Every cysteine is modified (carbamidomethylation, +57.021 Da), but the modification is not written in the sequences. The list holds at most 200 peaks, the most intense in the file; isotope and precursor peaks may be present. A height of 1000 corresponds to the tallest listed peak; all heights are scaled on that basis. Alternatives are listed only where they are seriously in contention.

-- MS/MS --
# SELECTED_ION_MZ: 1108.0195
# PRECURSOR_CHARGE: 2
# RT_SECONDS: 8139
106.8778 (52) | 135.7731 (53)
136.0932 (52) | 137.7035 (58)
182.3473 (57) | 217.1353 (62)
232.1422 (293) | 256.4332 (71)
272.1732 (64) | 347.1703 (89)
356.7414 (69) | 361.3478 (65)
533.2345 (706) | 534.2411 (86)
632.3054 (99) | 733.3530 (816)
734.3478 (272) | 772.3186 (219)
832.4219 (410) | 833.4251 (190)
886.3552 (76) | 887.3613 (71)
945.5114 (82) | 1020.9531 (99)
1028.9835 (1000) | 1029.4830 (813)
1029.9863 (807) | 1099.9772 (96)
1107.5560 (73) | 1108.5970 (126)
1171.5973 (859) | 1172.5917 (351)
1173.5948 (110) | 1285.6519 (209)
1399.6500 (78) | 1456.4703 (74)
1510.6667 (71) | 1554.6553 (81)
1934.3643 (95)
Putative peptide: [Acetyl]-PCTGVVCNNPEIVTVGEDGR (confidence 90%)
Elemental formula: C90H147N27O34S2
Calculated mass: 2214.0045 Da
Error: +9.0 ppm
Intensity explained: 48%
Assigned peaks:
y2: 232.1422
y3: 347.1703
y5: 533.2345
y5 iso1: 534.2411
y6: 632.3054
y7: 733.3530
y8: 832.4219
y8 iso1: 833.4251
y9: 945.5114
y11: 1171.5973
y11 iso1: 1172.5917
y11 iso2: 1173.5948
y12: 1285.6519

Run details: The sample derives from Homo sapiens. Recorded for this sample: method: Q Exactive, LC-MS/MS. The peptide ions were fragmented by HCD.